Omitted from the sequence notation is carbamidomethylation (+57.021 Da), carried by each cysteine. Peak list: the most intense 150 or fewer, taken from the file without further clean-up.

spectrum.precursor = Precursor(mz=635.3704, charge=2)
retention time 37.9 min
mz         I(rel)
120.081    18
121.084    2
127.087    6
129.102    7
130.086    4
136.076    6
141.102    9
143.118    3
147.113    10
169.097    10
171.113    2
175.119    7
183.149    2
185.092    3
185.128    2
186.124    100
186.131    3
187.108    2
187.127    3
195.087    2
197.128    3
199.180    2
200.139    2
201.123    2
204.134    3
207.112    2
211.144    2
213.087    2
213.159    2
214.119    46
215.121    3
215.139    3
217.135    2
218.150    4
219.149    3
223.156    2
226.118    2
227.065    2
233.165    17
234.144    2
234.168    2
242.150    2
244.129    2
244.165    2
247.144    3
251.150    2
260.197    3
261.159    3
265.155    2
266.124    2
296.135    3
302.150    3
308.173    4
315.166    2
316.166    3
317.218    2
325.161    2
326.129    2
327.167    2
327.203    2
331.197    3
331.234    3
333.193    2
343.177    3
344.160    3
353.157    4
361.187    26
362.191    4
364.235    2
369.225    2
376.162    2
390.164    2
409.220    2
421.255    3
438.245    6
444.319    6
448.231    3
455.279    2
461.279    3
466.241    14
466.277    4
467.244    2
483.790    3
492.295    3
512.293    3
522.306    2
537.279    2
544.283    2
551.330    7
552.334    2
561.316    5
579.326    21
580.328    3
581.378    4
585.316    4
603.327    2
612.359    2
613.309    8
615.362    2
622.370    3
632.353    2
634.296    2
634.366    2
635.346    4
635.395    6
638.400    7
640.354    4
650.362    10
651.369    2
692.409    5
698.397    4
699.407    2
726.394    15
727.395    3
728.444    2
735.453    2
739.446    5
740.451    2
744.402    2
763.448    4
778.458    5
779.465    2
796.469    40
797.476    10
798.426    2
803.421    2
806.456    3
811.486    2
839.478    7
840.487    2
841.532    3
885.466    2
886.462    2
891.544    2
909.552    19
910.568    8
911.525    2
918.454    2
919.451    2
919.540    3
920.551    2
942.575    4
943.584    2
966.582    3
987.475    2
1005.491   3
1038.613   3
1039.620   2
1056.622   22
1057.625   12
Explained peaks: 147.113 [y1 +K] | 218.150 [y2 +A] | 331.234 [y3 +L] | 444.319 [y4 +L] | 581.378 [y5 +H] | 638.400 [y6 +G] | 739.446 [y7 +T] | 796.469 [y8 +G] | 909.552 [y9 +I] | 455.279 [y9^2] | 1056.622 [y10 +F] | 214.119 [b2 +NV] | 361.187 [b3 +F] | 129.102 [y1-18] | 130.086 [y1-17] | 200.139 [y2-18] | 201.123 [y2-17] | 778.458 [y8-18] | 891.544 [y9-18] | 1038.613 [y10-18] | 343.177 [b3-18] | 344.160 [b3-17] | 186.124 [a2] | 333.193 [a3] | 143.118 [internal IG-28] | 171.113 [internal IG] | 185.128 [internal LA] | 195.087 [internal GH] | 219.149 [internal VF-28] | 223.156 [internal HL-28] | 233.165 [internal FI-28] | 247.144 [internal VF] | 251.150 [internal HL] | 261.159 [internal FI] | 296.135 [internal TGH] | 308.173 [internal GHL] | 353.157 [internal GTGH] | 364.235 [internal HLL] | 409.220 [internal TGHL] | 421.255 [internal GHLL] | 120.081 [immonium F] | 121.084 [immonium F 13C] | 187.127 [a2 13C] | 215.121 [b2 13C] | 234.168 [internal FI-28 13C] | 362.191 [b3 13C] | 740.451 [y7 13C] | 779.465 [y8-18 13C] | 797.476 [y8 13C] | 1039.620 [y10-18 13C] | 1057.625 [y10 13C]
Candidate sequences:
#1 NVFIGTGHLLAK, secure, 99%
Modified residues: none
Elemental formula: C59H96N16O15
Monoisotopic mass: 1268.7241 Da
Precursor error: +1.7 ppm
Intensity explained: 56%
Bond coverage: 10 of 11
Protein: Leucine-rich repeat serine/threonine-protein kinase 2 (LRRK2, Q5S007)
Protein positions: 618-629
Observed mass: 1268.726 Da
Residues the ladder does not order: N1-V2

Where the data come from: The sample comes from Homo sapiens. The digest was prepared with trypsin. The fragments were produced by HCD.